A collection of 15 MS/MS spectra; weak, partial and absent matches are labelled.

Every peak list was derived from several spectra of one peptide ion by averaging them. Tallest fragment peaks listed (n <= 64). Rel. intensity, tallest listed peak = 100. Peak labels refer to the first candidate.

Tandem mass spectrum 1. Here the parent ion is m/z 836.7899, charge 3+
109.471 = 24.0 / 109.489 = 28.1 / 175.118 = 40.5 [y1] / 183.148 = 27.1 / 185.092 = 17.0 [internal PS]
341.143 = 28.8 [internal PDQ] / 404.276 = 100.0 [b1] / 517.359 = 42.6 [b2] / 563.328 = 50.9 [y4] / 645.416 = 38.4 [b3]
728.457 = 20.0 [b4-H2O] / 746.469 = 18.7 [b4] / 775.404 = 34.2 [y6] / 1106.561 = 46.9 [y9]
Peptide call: (+304.21)-VLQTFNNAPIPSFPDQLFR
Confidence in the match: good, 90%
Explained intensity: 85%

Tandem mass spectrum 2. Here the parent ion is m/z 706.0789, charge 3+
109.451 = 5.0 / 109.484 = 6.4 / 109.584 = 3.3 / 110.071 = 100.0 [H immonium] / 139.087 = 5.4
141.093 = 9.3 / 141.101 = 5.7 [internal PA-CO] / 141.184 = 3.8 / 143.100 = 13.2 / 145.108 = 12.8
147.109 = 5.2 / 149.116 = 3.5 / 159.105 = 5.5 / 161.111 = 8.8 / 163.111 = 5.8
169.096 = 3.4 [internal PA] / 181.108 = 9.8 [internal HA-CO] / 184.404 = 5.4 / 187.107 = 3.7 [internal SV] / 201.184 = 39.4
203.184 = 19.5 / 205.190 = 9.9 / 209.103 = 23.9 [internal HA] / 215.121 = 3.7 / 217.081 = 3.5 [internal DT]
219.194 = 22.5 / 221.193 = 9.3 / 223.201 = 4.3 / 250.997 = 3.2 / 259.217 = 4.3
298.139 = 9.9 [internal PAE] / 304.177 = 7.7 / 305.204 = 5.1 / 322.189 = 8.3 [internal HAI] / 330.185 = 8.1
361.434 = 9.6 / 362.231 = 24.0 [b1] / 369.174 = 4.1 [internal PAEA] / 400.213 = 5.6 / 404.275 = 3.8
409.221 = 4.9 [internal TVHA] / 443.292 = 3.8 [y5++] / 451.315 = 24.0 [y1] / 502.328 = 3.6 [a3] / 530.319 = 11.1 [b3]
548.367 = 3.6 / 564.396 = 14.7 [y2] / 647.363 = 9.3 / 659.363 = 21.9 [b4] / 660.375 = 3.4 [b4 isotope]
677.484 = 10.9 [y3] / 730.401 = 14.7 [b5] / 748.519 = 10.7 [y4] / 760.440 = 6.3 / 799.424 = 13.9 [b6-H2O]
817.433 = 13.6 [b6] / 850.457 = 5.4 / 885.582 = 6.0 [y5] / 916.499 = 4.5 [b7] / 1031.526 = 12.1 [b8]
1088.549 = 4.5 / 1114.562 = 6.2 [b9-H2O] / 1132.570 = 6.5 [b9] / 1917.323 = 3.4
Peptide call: (+304.21)-GPAEASVDTVHAILK(+304.21)
Confidence in the match: firm, 99%
Explained intensity: 58%

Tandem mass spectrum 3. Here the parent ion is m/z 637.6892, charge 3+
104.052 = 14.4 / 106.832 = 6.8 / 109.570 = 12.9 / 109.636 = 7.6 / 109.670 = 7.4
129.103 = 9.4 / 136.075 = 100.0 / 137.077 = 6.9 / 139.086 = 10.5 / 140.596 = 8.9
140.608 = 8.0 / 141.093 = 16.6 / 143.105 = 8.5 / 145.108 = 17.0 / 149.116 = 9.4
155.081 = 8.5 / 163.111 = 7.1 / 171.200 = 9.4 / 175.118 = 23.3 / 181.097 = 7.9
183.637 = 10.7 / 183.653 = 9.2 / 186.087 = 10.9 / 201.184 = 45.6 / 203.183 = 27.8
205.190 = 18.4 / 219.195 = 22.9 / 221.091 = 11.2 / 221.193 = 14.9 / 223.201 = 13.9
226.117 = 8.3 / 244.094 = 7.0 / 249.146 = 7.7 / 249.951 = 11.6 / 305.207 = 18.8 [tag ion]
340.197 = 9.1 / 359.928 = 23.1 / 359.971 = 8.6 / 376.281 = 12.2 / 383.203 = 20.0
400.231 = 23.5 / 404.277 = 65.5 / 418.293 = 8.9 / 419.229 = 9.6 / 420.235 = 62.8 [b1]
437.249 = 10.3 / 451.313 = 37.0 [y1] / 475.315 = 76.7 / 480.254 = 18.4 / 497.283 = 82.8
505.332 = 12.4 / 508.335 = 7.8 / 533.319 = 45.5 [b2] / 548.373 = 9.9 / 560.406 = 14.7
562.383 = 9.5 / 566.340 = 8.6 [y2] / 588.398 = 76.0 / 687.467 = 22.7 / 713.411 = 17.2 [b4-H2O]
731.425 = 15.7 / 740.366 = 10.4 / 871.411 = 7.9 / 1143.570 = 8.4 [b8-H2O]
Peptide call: (+304.21)-DLPTLDDSLADK(+304.21)
Confidence in the match: good, 90%
Explained intensity: 16%

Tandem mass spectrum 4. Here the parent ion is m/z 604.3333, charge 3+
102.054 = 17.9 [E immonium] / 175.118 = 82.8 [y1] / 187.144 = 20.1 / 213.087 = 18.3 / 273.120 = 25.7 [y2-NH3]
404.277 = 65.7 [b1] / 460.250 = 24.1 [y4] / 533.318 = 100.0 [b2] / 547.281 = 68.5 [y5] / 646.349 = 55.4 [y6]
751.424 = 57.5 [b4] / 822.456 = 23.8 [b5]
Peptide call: (+304.21)-VEAFAETLVSGLDR
Confidence in the match: firm, 99%
Explained intensity: 93%

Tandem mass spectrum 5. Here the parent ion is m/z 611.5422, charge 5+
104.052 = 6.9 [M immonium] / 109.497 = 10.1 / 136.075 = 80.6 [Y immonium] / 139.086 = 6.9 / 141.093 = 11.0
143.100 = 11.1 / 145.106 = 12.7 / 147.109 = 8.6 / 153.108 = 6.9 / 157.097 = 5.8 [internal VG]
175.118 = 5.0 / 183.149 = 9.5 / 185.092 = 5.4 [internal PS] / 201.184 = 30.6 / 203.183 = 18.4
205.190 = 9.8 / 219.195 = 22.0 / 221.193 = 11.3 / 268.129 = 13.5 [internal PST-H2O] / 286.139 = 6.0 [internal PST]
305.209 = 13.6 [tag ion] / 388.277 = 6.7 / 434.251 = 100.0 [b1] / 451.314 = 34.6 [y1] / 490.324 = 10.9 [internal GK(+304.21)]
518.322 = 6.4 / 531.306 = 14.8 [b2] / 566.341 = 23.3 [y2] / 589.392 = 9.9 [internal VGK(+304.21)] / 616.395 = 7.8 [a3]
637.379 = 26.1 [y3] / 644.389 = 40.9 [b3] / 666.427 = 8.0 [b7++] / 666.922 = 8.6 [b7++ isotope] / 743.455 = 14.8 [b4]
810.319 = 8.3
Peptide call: (+304.21)-EPLVVGK(+304.21)PSTFMMDYLADK(+304.21)
Confidence in the match: good, 90%
Explained intensity: 69%

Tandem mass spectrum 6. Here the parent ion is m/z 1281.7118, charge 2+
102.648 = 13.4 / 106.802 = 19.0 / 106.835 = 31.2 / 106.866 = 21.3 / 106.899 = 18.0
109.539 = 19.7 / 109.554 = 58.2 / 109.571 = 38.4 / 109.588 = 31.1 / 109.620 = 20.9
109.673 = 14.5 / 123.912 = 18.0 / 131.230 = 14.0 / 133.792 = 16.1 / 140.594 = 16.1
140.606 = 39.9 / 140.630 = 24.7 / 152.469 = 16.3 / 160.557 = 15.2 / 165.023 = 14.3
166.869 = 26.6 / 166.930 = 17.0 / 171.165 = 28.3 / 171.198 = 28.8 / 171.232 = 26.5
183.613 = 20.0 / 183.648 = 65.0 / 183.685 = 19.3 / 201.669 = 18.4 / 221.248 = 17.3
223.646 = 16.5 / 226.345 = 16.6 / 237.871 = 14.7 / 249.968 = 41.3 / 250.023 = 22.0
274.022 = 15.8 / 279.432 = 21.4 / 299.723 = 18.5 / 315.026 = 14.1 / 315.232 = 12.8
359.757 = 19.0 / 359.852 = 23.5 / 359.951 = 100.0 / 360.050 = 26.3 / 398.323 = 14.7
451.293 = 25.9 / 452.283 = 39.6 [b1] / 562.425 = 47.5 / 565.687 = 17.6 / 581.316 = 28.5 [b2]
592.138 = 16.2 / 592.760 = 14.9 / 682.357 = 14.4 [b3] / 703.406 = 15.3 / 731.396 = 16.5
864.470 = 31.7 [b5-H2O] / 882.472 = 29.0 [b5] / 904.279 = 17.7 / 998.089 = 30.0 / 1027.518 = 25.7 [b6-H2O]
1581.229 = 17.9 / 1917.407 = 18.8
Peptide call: (+304.21)-FETLSYLPDLTDVELAK(+304.21)
Confidence in the match: good, 90%
Explained intensity: 11%

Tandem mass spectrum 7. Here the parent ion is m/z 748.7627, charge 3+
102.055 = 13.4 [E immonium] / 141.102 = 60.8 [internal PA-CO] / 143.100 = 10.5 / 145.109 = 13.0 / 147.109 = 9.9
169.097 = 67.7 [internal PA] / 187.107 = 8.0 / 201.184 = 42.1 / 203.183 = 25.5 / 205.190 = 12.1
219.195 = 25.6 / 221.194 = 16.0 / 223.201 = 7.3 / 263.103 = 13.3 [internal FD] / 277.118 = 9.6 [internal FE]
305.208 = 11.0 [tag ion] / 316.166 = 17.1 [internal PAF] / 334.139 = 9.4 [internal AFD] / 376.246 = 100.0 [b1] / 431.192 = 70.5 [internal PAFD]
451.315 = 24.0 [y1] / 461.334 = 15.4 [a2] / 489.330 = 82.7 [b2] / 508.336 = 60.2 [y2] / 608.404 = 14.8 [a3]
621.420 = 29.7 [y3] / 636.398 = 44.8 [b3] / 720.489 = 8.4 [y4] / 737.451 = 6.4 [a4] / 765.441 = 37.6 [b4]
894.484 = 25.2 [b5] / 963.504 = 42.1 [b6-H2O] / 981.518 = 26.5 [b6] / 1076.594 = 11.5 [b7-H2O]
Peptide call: (+304.21)-ALFEESIPAFDVLGK(+304.21)
Confidence in the match: firm, 99%
Explained intensity: 83%

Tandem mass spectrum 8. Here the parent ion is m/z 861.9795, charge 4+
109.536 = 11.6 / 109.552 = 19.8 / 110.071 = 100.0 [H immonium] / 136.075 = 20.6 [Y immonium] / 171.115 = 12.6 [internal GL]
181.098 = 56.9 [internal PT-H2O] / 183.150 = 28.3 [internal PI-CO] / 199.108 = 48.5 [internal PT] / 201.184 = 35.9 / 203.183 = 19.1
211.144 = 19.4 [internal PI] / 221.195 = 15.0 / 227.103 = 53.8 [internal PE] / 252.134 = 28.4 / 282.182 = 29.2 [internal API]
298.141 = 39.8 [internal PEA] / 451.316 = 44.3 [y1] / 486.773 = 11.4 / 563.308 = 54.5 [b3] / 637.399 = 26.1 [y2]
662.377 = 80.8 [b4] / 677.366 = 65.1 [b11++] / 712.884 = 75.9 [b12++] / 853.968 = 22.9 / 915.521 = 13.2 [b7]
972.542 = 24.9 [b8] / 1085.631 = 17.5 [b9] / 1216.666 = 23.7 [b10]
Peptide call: (+304.21)-SGNVPGVGLMHAPIALLPTAFPEAYWK(+304.21)
Confidence in the match: good, 90%
Explained intensity: 84%

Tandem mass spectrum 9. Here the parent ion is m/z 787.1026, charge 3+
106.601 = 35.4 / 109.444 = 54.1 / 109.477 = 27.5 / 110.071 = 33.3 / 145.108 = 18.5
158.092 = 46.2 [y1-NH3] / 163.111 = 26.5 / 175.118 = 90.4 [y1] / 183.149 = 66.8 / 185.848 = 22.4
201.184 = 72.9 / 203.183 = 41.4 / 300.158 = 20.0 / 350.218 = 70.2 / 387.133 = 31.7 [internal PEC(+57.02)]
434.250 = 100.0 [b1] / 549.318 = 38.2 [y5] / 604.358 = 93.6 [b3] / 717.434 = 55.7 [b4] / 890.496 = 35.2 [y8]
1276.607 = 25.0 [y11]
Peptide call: (+304.21)-ELGLPIRPEC(+57.02)PMIGFIGR
Confidence in the match: good, 90%
Explained intensity: 51%

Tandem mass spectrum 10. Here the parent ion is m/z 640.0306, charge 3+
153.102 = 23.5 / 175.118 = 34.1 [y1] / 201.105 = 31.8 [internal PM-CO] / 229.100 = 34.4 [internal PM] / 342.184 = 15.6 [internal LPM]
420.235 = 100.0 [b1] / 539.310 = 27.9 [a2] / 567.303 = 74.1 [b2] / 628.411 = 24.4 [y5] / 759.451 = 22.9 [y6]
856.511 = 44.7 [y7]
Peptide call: (+304.21)-DFPLGDLPMIQVLR
Confidence in the match: good, 90%
Explained intensity: 95%

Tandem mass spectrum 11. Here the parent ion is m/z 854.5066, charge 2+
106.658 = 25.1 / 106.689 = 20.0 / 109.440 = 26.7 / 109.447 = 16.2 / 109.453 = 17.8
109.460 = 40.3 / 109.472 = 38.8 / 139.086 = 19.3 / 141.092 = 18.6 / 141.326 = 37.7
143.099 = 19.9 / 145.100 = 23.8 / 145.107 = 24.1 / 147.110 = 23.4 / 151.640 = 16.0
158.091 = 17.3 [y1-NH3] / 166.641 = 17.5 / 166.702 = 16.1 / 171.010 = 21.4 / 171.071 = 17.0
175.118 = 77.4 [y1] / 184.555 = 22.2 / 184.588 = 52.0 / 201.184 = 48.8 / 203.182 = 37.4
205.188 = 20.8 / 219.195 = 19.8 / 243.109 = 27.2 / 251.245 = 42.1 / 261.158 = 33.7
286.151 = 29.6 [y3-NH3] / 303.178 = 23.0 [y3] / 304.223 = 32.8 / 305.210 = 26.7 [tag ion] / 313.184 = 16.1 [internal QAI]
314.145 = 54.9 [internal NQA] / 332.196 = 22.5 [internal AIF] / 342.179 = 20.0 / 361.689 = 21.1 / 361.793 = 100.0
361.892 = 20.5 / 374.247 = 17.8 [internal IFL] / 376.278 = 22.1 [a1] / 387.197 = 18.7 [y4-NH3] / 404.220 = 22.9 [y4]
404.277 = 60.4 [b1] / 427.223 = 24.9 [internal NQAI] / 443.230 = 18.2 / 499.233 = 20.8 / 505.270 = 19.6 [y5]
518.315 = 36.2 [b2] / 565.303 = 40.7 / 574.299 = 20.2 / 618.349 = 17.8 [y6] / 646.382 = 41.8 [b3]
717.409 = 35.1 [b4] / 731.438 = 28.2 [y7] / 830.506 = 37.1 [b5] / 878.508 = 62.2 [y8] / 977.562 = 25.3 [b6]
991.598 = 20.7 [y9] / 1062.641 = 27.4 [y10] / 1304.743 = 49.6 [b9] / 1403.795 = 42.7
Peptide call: (+304.21)-VNQAIFLLTTGAR
Confidence in the match: tentative, 50%
Also possible: (+304.21)-VNQAIFLITTGAR (tentative, 50%)
I/L variants: identical fragment masses.

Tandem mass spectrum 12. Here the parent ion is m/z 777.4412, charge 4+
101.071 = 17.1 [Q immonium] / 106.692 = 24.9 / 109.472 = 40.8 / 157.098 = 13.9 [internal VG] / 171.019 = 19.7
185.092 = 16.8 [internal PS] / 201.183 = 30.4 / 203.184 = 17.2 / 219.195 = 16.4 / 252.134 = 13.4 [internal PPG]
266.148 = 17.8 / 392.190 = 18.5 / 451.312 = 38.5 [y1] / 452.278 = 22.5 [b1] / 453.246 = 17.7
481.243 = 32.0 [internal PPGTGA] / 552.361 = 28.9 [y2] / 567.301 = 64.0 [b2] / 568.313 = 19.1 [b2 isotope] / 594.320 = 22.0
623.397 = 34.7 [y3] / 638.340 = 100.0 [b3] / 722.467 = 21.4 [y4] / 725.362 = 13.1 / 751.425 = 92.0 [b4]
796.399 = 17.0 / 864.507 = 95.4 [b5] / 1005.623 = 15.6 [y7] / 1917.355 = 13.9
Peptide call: (+304.21)-FDAILPPGTGAIMAVGASQPSVVATK(+304.21)
Confidence in the match: good, 90%
Explained intensity: 70%

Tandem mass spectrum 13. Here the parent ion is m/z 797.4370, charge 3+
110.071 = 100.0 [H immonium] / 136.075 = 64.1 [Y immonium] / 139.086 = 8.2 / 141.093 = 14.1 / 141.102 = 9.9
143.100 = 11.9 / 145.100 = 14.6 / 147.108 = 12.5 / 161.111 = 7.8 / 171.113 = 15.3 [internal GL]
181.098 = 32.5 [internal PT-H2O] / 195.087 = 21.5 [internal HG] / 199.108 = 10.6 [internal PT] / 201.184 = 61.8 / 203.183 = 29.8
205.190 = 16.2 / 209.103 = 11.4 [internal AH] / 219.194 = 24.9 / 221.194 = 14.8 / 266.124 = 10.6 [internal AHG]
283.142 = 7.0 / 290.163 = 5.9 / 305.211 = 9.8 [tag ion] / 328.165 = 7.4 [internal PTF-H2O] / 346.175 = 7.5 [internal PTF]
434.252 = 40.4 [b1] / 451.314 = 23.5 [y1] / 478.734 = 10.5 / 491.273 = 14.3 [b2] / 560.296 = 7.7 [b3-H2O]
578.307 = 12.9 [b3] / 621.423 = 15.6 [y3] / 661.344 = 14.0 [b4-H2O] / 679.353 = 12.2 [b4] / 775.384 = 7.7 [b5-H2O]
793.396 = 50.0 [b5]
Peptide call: (+304.21)-EGSTNPTFLYFAHGLK(+304.21)
Confidence in the match: good, 90%
Explained intensity: 66%

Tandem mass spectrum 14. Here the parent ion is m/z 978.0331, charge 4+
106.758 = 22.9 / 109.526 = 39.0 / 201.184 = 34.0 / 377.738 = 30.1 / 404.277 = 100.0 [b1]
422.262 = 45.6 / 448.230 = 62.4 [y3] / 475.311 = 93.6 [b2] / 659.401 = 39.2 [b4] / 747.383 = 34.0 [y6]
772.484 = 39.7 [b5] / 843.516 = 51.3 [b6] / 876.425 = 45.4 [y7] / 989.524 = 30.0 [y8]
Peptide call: (+304.21)-VAPSLAAGC(+57.02)TAILK(+304.21)PSELASLTC(+57.02)LELADIC(+57.02)R
Confidence in the match: good, 90%
Explained intensity: 74%

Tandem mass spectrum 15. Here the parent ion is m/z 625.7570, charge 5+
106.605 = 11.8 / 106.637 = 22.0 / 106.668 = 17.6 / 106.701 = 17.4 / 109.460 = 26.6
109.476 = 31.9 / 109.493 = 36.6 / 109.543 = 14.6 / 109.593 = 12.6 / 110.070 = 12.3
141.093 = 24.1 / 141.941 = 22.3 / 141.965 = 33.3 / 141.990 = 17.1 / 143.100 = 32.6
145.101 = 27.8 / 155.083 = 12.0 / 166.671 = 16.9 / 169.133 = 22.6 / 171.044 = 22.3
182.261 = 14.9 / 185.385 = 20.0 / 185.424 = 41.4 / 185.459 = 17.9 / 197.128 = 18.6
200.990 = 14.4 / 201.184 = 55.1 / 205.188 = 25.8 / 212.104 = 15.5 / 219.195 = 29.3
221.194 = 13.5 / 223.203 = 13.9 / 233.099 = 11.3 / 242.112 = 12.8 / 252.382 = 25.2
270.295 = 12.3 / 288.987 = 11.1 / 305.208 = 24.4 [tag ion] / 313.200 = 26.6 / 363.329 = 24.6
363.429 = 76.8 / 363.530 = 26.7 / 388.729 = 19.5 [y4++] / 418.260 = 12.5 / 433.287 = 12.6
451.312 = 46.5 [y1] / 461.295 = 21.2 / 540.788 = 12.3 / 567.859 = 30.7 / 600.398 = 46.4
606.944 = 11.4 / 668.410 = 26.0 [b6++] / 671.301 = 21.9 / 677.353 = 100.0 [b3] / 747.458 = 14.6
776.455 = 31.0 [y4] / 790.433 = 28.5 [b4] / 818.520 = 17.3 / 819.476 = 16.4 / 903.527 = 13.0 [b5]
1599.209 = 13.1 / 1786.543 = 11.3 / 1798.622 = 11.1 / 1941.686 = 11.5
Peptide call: (+304.21)-WADIIK(+304.21)PGSVNTDPVFPNNK(+304.21)
Confidence in the match: good, 90%
Explained intensity: 19%

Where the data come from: Organism of origin: Arabidopsis thaliana. Fragmentation was done with HCD.